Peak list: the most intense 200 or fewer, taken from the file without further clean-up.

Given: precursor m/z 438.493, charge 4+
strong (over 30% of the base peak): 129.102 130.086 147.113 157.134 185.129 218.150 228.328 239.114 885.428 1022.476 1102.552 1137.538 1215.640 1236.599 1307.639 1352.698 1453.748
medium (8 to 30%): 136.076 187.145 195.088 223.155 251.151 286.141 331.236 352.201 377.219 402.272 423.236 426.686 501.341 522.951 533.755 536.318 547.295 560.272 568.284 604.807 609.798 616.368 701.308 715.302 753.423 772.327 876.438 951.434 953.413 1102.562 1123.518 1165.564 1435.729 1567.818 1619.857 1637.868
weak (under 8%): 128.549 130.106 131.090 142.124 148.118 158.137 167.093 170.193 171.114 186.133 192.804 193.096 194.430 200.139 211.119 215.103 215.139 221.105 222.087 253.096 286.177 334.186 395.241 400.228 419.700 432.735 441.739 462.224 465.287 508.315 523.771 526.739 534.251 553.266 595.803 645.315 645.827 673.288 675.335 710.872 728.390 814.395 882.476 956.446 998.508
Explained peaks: y1+ +K 147.113, y2+ +A 218.150, y3+ +L 331.236, y4+ +A 402.272, y5+ +V 501.341, y6+ +D 616.368, y7+ +H 753.423, y7++ 377.219, y8+ +E 882.476, y8++ 441.739, y10+ +GY 1102.552, y11+ +L 1215.640, y12+ +H 1352.698, y13+ +T 1453.748, y14+++ +L 522.951, y15+ +A 1637.868, b2+ +IA 185.129, b5+ +LTH 536.318, b12++ 675.335, b13++ +A 710.872, y1-H2O+ 129.102, y1-NH3+ 130.086, y2-H2O+ 200.139, y8-H2O++ 432.735, y13-H2O+ 1435.729, y15-H2O+ 1619.857, a2+ 157.134, LG internal 171.114, LT-CO internal 187.145, TH-CO internal 211.119, DV internal 215.103, LT internal 215.139, TH-H2O internal 221.105, HL-CO internal 223.155, TH internal 239.114, HL internal 251.151, HD internal 253.096, DVA internal 286.141, ALT internal 286.177, LTH-H2O internal 334.186, LTH internal 352.201, ALTH internal 423.236, LTHL internal 465.287, imm(Y) 136.076, y1-H2O+ isotope 130.106, y1-NH3+ isotope 131.090, y1+ isotope 148.118, a2+ isotope 158.137, b2+ isotope 186.133
Suggested sequence: IALTHLGYEHDVALAK
ID confidence: near certain, 99%
Chemical formula: C80H127N21O23
Theoretical neutral mass: 1749.9414 Da
Intensity explained: 61%
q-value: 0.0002
Source protein: Bifunctional UDP-sugar hydrolase/5'-nucleotidase periplasmic (ushA, A0AAX2J872)
Location: 207-222
Species: Kingella kingae

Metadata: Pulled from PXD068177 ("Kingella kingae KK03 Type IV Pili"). Source organism: Kingella kingae PYKK081. Experimental condition: strain: KK03; genotype: wild type; material: purified type IV pili; medium: chocolate agar. Proteolysis was carried out with trypsin. MS instrument: Orbitrap Exploris 480.